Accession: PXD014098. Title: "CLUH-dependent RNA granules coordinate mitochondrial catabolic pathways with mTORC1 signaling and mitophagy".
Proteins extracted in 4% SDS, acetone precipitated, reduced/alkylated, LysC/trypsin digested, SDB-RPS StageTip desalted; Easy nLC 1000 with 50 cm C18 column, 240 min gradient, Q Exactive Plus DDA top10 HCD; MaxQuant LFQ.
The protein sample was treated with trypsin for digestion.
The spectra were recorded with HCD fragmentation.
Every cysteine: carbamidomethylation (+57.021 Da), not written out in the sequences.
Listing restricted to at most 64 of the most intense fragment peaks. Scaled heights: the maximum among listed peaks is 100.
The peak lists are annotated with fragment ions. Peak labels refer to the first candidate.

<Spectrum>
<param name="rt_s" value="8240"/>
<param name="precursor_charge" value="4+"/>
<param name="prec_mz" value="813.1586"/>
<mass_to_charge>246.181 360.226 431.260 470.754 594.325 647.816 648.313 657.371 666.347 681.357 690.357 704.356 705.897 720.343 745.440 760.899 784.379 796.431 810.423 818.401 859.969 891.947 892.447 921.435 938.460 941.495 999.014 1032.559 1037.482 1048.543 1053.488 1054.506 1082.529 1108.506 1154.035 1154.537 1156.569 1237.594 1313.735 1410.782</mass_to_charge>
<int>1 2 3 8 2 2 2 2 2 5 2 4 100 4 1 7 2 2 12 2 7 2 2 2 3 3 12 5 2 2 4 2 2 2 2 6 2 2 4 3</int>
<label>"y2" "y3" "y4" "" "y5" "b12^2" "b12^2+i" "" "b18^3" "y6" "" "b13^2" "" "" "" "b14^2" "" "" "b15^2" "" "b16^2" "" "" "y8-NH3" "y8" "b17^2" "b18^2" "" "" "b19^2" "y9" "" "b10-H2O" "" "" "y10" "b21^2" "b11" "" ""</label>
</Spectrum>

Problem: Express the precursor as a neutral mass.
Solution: First m/z − 1.00728, then × 4: 3248.605 Da.

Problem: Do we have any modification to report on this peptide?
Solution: No, none to report.

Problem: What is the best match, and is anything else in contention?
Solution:
- TITSSYYRGAHGIIVVYDVTDQESYANVK - 0.99

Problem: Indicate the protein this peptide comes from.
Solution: Ras-related protein Rab-1B (Rab1b, Q9D1G1), residues 72 to 100.

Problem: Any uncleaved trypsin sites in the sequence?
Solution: 1, on the C-terminal side of R8.